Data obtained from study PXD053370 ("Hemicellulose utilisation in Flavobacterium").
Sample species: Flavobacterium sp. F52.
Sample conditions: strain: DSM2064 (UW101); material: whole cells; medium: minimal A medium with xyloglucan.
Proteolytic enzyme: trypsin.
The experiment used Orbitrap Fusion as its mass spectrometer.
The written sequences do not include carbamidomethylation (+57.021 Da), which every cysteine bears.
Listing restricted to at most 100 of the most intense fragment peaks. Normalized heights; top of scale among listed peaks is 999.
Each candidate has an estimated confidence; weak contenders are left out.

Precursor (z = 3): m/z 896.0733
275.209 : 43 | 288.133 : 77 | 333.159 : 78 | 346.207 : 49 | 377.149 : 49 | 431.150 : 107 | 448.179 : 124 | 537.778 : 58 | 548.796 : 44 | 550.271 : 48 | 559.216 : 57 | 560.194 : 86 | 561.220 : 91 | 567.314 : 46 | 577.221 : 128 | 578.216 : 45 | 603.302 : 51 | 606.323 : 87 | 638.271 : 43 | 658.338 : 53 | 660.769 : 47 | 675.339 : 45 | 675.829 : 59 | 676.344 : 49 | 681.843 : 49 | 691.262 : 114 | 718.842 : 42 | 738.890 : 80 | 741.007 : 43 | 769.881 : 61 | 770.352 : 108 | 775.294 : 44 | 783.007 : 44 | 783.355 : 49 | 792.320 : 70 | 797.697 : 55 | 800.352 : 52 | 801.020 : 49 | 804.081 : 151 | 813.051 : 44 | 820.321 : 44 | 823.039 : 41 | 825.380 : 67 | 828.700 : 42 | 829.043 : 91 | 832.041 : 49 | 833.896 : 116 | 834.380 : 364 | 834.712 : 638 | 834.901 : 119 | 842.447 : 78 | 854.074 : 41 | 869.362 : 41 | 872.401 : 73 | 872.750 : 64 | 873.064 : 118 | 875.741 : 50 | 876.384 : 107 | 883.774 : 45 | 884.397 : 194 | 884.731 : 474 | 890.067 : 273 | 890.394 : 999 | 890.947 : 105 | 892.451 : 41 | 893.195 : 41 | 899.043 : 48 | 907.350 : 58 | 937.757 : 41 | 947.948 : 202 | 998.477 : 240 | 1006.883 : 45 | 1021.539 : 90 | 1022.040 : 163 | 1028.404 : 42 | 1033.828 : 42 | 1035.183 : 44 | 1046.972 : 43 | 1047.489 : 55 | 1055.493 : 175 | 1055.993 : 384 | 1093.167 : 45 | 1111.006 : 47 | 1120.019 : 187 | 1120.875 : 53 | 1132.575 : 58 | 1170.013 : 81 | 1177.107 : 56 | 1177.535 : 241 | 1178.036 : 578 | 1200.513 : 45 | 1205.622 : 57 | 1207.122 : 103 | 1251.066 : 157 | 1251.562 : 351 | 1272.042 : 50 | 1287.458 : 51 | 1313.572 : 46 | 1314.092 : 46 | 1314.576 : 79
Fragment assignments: 346.207 y4, 675.339 y11^2, 718.842 y12^2, 833.896 y14^2, 947.948 y16^2, 998.477 y17^2, 1055.493 y18^2, 1120.019 y19^2, 1177.535 y20^2, 1251.066 y21^2, 834.380 y21^3, 333.159 b3, 448.179 b4, 577.221 b5, 691.262 b6, 792.320 b7, 907.350 b8, 825.380 y14-NH3^2, 1046.972 y18-NH3^2, 1111.006 y19-H2O^2, 431.150 b4-NH3, 559.216 b5-H2O, 560.194 b5-NH3, 775.294 b7-NH3, 890.067 prec-H2O^3, 890.394 prec-NH3^3, 834.712 y21^3 13C, 1055.993 y18^2 13C, 1178.036 y20^2 13C, 1251.562 y21^2 13C
Call: ANFDENTDLETSFEHLYWQAAGK
Conf.: high
Mods: none
Formula: C120H168N30O41
Explained intensity: 55%
Backbone bonds with an ion: 11 of 22
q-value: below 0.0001
Order taken from the database: A1-N2, E10-T11, F13-Q19, A20-K23